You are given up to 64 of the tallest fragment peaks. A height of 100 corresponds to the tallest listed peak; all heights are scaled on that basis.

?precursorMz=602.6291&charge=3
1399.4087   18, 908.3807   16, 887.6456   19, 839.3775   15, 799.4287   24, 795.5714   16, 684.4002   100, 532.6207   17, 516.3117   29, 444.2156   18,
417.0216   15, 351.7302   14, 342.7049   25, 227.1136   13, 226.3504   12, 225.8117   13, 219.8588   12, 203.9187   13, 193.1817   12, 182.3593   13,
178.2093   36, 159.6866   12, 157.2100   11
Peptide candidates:
1) MQTVFDADVDPALLDR (90%)
Elemental formula: C78H124N20O27S | Calculated monoisotopic mass: 1804.8665 Da | Explained intensity: 41% | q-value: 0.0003 | From protein: Oxidoreductase (MSMEG_3663, A0QYH8) | Location: 1-16 | Observed mass: 1804.865 Da
Fragment annotation: 342.7049 = y6^2; 516.3117 = y4; 684.4002 = y6; 799.4287 = y7; 908.3807 = b8

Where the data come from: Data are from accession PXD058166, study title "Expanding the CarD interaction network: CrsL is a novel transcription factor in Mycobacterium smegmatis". Taxonomy: Mycolicibacterium smegmatis. Sample details: material: cells; genotype: wild type (untagged); time: stationary phase (24 h); medium: Middlebrook 7H9 with 0.2% glycerol and 0.05% Tween 80; extract: anti-FLAG immunoprecipitation eluate. Digest: trypsin. The instrument in this experiment was Orbitrap Fusion Lumos; ions were fragmented by HCD.